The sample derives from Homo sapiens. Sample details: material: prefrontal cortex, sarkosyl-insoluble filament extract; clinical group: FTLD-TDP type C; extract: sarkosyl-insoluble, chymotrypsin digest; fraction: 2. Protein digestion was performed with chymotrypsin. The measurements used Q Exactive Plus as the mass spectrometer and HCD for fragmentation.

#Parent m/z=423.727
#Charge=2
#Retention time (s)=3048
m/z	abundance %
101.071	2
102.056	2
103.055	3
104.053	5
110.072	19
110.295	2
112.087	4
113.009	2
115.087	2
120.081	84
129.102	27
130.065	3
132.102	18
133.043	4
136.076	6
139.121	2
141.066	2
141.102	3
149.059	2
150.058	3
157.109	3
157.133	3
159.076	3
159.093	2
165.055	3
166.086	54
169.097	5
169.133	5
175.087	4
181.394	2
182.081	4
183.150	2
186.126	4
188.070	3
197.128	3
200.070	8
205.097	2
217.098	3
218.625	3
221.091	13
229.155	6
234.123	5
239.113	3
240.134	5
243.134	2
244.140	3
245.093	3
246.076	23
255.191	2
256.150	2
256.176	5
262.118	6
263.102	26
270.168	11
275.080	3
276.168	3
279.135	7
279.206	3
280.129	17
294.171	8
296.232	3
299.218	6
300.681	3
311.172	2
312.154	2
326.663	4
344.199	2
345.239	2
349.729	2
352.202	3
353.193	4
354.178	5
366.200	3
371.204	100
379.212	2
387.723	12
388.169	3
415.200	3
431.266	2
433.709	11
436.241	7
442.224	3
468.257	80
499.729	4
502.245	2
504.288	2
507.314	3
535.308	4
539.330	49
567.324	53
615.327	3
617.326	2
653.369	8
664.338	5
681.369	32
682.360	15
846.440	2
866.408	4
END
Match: RVDPVNF (0.99)
Modified residues: none
Explained intensity: 59%
Cleavages seen: 5 of 6
Precursor neutral mass: 845.439 Da
Order taken from the database: R1-V2
Assigned peaks: 371.204 -> b3, 120.081 -> imm. F, 468.257 -> b4, 166.086 -> y1, 567.324 -> b5, 539.330 -> a5, 681.369 -> b6, 263.102 -> y2-17, 280.129 -> y2, 653.369 -> a6, 262.118 -> y2-18, 169.133 -> int PV-28, 256.176 -> b2, 354.178 -> b3-17, 664.338 -> b6-17, 112.087 -> imm. R-17, 353.193 -> b3-18, 197.128 -> int PV, 312.154 -> int VDP, 311.172 -> int PVN